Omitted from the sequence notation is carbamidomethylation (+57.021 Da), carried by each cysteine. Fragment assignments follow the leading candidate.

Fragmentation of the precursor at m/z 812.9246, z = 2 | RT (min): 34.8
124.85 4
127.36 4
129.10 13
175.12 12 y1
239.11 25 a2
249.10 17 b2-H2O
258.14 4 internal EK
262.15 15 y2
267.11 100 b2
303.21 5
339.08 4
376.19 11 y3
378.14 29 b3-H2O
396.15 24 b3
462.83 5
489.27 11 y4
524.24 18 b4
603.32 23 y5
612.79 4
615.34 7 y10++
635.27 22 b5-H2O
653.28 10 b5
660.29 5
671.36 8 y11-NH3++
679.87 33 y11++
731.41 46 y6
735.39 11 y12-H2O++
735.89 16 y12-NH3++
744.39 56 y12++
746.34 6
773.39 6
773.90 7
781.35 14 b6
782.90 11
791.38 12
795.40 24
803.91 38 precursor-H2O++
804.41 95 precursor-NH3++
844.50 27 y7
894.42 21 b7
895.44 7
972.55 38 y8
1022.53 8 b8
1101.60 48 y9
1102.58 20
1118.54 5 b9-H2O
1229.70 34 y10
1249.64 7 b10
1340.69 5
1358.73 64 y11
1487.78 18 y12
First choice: HQ[Deamidated]EKEQIKNLNSR, probability 0.99
Modified residues: deamidation on Q2
Elemental formula: C67H113N23O24
Intensity explained: 87%
Bonds covered: 12 of 12
Order taken from the database: none

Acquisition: Species in the dataset: Homo sapiens and Mus musculus. Proteins were digested with trypsin. The instrument used was Q Exactive.